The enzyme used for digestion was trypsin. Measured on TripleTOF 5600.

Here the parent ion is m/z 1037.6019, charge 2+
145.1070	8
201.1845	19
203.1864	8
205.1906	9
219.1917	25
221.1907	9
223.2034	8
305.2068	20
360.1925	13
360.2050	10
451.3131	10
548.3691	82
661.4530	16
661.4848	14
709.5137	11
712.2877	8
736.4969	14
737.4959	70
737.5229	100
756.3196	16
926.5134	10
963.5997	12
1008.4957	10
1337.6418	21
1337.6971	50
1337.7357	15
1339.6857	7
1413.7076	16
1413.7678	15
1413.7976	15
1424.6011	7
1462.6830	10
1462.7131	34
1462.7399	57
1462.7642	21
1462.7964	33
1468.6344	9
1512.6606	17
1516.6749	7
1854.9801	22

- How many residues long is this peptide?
  Peptide length = 10 residues.

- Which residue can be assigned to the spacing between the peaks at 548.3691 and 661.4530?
  They sit 113.0839 apart, and that matches leucine or isoleucine (L/I) (residue mass 113.0841).

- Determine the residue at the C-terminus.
  Lysine (K).

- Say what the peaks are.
  451.3131: y_1
548.3691: y_2
661.4530: y_3
1337.6971: y_9
737.5229: b_1
963.5997: b_3
1413.7678: b_7
709.5137: a_1

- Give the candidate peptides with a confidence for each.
  [+304.2054]-K[+304.2054]PEGYDDIPK[+304.2054]
Posterior probability: 99%